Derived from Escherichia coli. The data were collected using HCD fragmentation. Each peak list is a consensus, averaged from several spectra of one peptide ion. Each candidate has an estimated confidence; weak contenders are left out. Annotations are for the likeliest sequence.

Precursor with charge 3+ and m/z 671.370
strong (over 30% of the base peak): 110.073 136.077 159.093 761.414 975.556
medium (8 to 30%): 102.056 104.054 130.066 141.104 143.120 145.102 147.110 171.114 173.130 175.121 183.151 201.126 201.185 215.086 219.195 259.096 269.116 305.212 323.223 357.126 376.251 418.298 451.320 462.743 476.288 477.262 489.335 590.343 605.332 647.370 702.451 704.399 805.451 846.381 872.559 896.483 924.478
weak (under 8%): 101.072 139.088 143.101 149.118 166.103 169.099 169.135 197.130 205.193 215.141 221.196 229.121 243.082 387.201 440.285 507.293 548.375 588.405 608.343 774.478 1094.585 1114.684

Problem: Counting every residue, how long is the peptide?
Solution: Length: 16 residues.

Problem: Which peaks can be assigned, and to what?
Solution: 102.056 -> imm(E), 136.077 -> imm(Y), 175.121 -> y1, 305.212 -> whole tag, 476.288 -> y4, 477.262 -> b2, 590.343 -> b3, 605.332 -> y5, 647.370 -> b4, 704.399 -> y6, 761.414 -> b5, 805.451 -> y7, 896.483 -> a6, 924.478 -> b6, 975.556 -> y9, 1094.585 -> b8

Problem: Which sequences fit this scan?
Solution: [iTRAQ8plex]-GDIGNYLGLTVETISR, 0.99